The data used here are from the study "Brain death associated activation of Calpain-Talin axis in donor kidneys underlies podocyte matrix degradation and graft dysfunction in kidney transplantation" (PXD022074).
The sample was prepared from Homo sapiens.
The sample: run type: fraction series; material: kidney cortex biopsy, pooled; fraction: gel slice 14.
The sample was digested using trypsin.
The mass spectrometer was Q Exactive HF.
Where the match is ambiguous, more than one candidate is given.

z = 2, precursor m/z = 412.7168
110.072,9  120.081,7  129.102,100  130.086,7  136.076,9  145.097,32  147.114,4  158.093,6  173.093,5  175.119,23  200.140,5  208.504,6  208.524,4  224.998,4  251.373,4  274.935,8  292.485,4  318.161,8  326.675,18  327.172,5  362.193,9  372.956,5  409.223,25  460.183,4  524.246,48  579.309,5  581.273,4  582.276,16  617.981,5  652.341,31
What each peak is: 120.081 -> F immonium; 145.097 -> a2; 158.093 -> y1-NH3; 173.093 -> b2; 175.119 -> y1; 200.140 -> internal AK; 318.161 -> y5-NH3^2; 326.675 -> y5^2; 362.193 -> y6^2; 409.223 -> y3; 524.246 -> y4; 652.341 -> y5
Sequences that fit:
* TAKDSFR - 0.98
Modifications: none
Molecular formula: C35H57N11O12
Precursor error: +0.3 ppm
Explained intensity: 52%
Bonds covered: 5 of 6
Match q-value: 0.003
Precursor neutral mass: 823.419 Da